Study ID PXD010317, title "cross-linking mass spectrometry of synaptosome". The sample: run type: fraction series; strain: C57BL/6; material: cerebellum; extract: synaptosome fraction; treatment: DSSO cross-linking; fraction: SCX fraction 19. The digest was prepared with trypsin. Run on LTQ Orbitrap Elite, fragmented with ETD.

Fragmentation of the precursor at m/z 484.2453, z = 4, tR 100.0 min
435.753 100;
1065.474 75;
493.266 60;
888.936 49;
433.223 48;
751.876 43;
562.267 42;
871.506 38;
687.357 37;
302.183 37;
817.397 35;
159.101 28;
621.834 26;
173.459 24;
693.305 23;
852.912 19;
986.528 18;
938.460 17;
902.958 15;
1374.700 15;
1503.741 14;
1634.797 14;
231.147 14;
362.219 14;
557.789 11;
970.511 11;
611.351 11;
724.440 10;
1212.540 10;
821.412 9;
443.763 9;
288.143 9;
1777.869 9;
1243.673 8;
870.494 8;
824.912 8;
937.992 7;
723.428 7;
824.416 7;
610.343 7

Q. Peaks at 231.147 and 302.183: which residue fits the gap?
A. Delta = 71.036; match: alanine (A) (residue mass 71.037).

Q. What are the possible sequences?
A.
1) NVAMEMKEDFLKPPER (0.99)

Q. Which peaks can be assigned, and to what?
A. 435.753 -> z7++, 1065.474 -> c9, 493.266 -> z8++, 888.936 -> c15++, 433.223 -> c4, 751.876 -> z12++, 562.267 -> c5, 871.506 -> z7+H, 687.357 -> z11++, 302.183 -> c3, 817.397 -> z13++, 159.101 -> z1, 621.834 -> z10++, 693.305 -> c6, 852.912 -> z14++, 986.528 -> z8+H, 1634.797 -> z13+H, 231.147 -> c2, 362.219 -> z6++, 557.789 -> z9++, 611.351 -> z5+H, 724.440 -> z6+H, 1212.540 -> c10, 821.412 -> c7, 288.143 -> z2, 1243.673 -> z10+H, 870.494 -> z7, 824.912 -> c14++ isotope, 723.428 -> z6, 824.416 -> c14++, 610.343 -> z5

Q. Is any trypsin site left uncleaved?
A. Missed cleavages: 1; C-terminal to K7.